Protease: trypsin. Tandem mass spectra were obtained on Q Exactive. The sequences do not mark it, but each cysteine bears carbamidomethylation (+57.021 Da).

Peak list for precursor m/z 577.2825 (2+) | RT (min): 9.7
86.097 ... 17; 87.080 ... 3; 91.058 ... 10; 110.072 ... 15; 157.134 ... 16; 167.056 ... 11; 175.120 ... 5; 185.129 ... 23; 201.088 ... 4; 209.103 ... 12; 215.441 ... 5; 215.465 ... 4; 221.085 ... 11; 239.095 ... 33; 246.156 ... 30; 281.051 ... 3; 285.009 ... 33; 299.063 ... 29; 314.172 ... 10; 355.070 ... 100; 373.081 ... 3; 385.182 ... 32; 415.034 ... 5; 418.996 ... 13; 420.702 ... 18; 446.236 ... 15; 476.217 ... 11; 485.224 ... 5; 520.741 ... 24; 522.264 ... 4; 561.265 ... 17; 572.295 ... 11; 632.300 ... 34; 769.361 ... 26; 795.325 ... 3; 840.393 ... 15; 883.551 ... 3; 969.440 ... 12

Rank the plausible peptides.
IAEAHADAEAR, 99%

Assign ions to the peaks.
175.120 y1 | 246.156 y2 | 446.236 y4 | 561.265 y5 | 632.300 y6 | 769.361 y7 | 385.182 y7++ | 840.393 y8 | 420.702 y8++ | 969.440 y9 | 485.224 y9++ | 520.741 y10++ | 185.129 b2 | 314.172 b3 | 522.264 b5 | 476.217 y9-H2O++ | 157.134 a2 | 201.088 int AE | 209.103 int AH | 86.097 immonium L/I | 110.072 immonium H